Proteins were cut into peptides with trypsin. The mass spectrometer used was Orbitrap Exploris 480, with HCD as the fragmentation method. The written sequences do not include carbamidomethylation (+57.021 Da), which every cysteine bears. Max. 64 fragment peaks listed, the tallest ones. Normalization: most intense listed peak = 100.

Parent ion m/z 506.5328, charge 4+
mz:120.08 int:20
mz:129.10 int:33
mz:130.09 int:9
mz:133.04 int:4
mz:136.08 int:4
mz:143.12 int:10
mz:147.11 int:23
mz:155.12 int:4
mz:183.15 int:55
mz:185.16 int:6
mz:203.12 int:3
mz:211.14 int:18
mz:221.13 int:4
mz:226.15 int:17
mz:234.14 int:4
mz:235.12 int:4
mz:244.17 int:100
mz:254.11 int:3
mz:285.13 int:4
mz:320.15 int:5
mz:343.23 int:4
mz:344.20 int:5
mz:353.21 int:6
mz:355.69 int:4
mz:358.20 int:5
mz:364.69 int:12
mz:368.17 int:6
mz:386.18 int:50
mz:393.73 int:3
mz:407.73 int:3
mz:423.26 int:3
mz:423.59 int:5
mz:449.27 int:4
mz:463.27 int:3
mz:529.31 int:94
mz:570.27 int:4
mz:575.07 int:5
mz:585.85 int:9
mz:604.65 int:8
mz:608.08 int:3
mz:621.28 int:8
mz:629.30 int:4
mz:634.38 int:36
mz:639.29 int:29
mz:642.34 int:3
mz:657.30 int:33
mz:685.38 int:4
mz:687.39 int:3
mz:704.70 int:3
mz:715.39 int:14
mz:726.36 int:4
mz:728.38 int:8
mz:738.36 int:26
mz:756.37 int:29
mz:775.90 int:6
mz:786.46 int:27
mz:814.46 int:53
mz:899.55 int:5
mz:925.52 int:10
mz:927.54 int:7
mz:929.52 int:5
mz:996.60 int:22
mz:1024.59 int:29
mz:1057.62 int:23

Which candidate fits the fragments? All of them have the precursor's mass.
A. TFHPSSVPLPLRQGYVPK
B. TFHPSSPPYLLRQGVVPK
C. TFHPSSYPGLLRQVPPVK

A (TFHPSSVPLPLRQGYVPK). The counts of b and y ions that match are 13 for A, 6 for B and 5 for C.

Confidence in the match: confident, 99%
Peaks accounted for: [(244.17, "y(2)+"), (529.31, "y(9)++"), (183.15, "int. PL-CO"), (386.18, "b(3)+"), (634.38, "y(11)++"), (129.10, "y(1)-H2O+"), (657.30, "b(6)+"), (639.29, "b(6)-H2O+"), (756.37, "b(7)+"), (738.36, "b(7)-H2O+"), (147.11, "y(1)+"), (1057.62, "y(9)+"), (120.08, "immonium F"), (211.14, "int. PL"), (226.15, "y(2)-H2O+"), (715.39, "int. PLRQGY"), (585.85, "y(10)++"), (130.09, "y(1)-NH3+"), (368.17, "b(3)-H2O+"), (353.21, "y(9)+++"), (320.15, "b(6)-H2O++"), (423.59, "y(11)+++ 13C"), (235.12, "int. HP"), (136.08, "immonium Y"), (570.27, "b(5)+"), (343.23, "y(3)+"), (221.13, "a(2)+"), (629.30, "a(6)+"), (285.13, "int. FH"), (423.26, "y(11)+++")]